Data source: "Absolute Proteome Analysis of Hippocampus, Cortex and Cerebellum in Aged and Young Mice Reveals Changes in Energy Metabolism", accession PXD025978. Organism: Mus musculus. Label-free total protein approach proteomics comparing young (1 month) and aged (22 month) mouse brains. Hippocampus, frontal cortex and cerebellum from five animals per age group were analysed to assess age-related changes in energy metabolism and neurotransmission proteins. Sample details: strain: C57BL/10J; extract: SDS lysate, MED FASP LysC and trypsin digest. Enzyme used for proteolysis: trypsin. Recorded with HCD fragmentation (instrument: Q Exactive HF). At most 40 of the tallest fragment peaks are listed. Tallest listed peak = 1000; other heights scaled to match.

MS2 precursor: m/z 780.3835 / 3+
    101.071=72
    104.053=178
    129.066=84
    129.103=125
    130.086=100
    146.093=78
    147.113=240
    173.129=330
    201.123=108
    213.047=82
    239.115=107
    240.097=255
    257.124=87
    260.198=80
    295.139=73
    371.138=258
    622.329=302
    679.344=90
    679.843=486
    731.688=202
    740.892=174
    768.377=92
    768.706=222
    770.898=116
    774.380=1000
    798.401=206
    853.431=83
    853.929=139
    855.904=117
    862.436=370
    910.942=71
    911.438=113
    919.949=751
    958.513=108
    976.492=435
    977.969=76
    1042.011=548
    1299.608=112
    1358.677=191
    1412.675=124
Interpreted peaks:
147.113  y1 +K
740.892  y12^2
798.401  y13^2 +D
862.436  y14^2 +Q
919.949  y15^2 +D
976.492  y16^2 +L
1042.011  y17^2 +M
257.124  b2 +QQ
129.103  y1-18
130.086  y1-17
853.431  y14-18^2
853.929  y14-17^2
910.942  y15-18^2
911.438  y15-17^2
239.115  b2-18
240.097  b2-17
371.138  b3-17
101.071  a1
774.380  precursor-18^3
104.053  M immonium
Call: QQMLDQDELLASTRRDYEK [90%]
Formula: C97H159N29O36S
Precursor mass error: +2.7 ppm
Matched intensity: 63%
Bonds covered: 7 of 18
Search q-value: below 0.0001
Neutral mass: 2338.129 Da